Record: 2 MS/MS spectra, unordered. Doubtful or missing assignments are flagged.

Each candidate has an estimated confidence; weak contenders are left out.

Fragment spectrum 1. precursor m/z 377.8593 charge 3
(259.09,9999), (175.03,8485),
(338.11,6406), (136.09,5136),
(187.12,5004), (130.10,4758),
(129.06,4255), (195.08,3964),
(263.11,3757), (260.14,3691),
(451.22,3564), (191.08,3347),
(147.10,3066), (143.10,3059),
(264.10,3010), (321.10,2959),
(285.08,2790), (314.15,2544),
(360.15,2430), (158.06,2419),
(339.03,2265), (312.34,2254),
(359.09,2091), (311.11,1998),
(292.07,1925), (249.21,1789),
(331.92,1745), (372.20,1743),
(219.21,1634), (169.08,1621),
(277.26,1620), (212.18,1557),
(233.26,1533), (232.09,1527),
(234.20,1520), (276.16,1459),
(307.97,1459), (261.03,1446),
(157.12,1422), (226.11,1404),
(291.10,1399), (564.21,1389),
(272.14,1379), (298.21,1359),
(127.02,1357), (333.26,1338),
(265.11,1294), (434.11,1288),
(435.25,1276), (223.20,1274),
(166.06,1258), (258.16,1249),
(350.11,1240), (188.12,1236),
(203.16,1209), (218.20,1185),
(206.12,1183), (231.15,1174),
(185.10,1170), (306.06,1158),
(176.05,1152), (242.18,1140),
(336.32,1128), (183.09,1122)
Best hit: ET(+79.97)RTILYR
Confidence: fair
Other contenders: ETRT(+79.97)ILYR [speculative]
Ion assignments for the first candidate:
  175.03 y1
  338.11 y2
  136.09 imm Y
  451.22 y3
  311.11 b2
  564.21 y4
  333.26 y5++

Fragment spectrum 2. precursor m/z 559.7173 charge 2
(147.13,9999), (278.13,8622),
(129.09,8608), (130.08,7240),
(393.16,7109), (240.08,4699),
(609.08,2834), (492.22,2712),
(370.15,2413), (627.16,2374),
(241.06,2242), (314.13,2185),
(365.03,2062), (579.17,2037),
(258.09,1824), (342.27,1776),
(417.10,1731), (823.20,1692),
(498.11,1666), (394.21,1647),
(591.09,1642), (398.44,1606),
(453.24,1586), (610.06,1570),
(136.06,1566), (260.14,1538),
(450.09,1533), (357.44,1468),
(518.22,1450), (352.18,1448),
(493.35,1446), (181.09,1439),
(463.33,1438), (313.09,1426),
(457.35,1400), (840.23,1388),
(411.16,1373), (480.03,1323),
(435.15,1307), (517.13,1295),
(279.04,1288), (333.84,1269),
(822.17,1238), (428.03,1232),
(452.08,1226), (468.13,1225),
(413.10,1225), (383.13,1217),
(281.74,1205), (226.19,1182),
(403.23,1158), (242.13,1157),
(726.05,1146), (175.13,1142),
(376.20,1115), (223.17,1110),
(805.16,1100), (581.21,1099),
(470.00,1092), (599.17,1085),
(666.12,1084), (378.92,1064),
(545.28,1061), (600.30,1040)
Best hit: QS(+79.97)PVSSPT(+79.97)R
Confidence: fair
Other contenders: QS(+79.97)PVSS(+79.97)PTR [speculative]
Protein: Choline-phosphate cytidylyltransferase B (Pcyt1b, Q811Q9)
Organism: Mus musculus
Ion assignments for the first candidate:
  278.13 b2-H2O
  393.16 b3
  492.22 b4
  627.16 y5
  365.03 a3
  579.17 b5
  258.09 y2-H3PO4
  823.20 y7
  453.24 y3
  175.13 y1
  376.20 b3-NH3
  666.12 b6

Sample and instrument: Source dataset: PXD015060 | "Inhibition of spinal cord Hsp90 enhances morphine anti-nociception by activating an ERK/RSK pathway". The sample was taken from Mus musculus. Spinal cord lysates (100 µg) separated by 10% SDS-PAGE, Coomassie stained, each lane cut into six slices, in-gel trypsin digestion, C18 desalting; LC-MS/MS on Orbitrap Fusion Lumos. Measurements were performed with Orbitrap Fusion Lumos as the instrument. The fragment scans are low resolution (about ±0.5 m/z).